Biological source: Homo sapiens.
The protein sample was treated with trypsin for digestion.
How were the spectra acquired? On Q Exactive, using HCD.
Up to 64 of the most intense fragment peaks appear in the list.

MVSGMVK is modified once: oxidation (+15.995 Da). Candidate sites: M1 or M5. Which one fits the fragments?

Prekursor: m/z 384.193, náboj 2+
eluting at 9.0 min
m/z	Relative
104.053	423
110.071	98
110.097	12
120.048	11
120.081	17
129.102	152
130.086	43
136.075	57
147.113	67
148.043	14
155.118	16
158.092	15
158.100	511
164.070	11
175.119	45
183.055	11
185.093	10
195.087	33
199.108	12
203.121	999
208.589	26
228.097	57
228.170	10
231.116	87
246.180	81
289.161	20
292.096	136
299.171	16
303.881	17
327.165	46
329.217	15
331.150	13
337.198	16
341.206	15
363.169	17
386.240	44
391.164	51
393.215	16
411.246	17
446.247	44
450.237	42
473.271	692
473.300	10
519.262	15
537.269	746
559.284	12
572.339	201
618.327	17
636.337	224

Supporting ion data: b2 at 231.116, y5 at 537.269 and y6 at 636.337. Fit: M5, not M1. The modification is placed on M5, which gives MVSGM[Oxidation]VK.

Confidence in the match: 0.99
Peak assignments: 104.05 [immonium M], 129.10 [y1-18], 130.09 [y1-17], 147.11 [y1], 203.12 [a2], 228.17 [y2-18], 231.12 [b2], 246.18 [y2], 292.10 [internal SGM[Oxidation]], 329.22 [y3-64], 386.24 [y4-64], 391.16 [internal VSGM[Oxidation]], 393.22 [y3], 450.24 [y4], 473.27 [y5-64], 519.26 [y5-18], 537.27 [y5], 572.34 [y6-64], 618.33 [y6-18], 636.34 [y6]